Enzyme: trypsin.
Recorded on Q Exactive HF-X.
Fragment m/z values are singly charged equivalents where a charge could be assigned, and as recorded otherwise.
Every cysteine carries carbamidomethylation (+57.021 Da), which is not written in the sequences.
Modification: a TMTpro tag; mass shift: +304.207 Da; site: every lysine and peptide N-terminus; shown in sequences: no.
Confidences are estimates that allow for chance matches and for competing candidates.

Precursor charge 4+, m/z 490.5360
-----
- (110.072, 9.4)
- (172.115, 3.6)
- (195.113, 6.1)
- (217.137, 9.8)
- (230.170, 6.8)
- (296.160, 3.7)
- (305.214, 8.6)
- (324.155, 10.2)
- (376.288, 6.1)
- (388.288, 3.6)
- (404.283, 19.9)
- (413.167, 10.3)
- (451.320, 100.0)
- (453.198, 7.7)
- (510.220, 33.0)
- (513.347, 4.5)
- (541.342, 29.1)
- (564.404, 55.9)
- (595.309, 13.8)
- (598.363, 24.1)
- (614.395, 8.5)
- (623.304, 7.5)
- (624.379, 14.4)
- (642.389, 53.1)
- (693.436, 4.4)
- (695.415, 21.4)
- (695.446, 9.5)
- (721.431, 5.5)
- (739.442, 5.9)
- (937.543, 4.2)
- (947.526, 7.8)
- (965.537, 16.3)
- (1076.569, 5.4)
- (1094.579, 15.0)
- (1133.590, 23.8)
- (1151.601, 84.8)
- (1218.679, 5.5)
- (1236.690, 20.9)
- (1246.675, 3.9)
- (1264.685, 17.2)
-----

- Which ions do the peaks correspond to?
  y1 451.320 | y2 564.404 | y3 695.446 | b1 404.283 | b2 541.342 | b3 642.389 | b4 739.442 | b6 965.537 | b7 1094.579 | b8 1151.601 | b9 1264.685 | b3-H2O 624.379 | b4-H2O 721.431 | b6-H2O 947.526 | b7-H2O 1076.569 | b8-H2O 1133.590 | b9-H2O 1246.675 | a1 376.288 | a2 513.347 | a3 614.395 | a6 937.543 | a9 1236.690 | internal PP 195.113 | internal TPP 296.160 | internal PPE 324.155 | internal PEEG 413.167 | internal PPEE 453.198 | internal PPEEG 510.220 | internal PPEEGL 623.304 | imm H 110.072 | whole tag 305.214

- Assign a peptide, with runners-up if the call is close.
  1. VHTPPEEGLMLK, probability 0.99

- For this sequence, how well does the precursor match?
  The theoretical value, m/z 490.5362, yields a relative error of -0.4 ppm.